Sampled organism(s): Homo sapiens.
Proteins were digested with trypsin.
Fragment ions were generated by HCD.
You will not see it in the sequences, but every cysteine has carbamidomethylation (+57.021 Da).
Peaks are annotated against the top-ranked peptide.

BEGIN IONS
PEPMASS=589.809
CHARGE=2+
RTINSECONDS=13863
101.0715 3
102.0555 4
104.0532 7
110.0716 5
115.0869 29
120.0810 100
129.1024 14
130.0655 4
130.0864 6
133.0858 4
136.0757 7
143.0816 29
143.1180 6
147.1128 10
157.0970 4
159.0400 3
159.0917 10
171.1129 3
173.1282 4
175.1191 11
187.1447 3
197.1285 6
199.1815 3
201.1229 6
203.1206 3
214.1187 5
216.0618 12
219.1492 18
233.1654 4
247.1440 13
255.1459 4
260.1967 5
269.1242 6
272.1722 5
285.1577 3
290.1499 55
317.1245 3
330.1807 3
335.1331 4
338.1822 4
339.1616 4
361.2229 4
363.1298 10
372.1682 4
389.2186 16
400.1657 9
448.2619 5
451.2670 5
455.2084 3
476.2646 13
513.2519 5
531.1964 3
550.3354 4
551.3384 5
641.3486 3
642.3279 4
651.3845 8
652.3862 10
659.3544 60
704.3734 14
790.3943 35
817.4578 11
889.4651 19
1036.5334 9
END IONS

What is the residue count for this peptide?
It has 10 residues.

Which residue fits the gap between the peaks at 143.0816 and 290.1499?
The separation is 147.0683, consistent with phenylalanine (F) at residue mass 147.0684.

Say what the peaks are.
- 147.1128: y1 +K
- 260.1967: y2 +L
- 448.2619: y4 +GM
- 659.3544: y6 +PN
- 330.1807: y6²⁺
- 790.3943: y7 +M
- 889.4651: y8 +V
- 1036.5334: y9 +F
- 143.0816: b1 +(carb)-V
- 290.1499: b2 +F
- 389.2186: b3 +V
- 129.1024: y1-H2O
- 130.0864: y1-NH3
- 642.3279: y6-NH3
- 115.0869: a1
- 361.2229: a3
- 219.1492: FV-CO internal
- 247.1440: FV internal
- 269.1242: PNG internal
- 400.1657: MPNG internal
- 513.2519: PNGML internal
- 104.0532: immonium M
- 120.0810: immonium F

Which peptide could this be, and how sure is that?
1. (carb)-VFVMPNGMLK (confidence 0.99)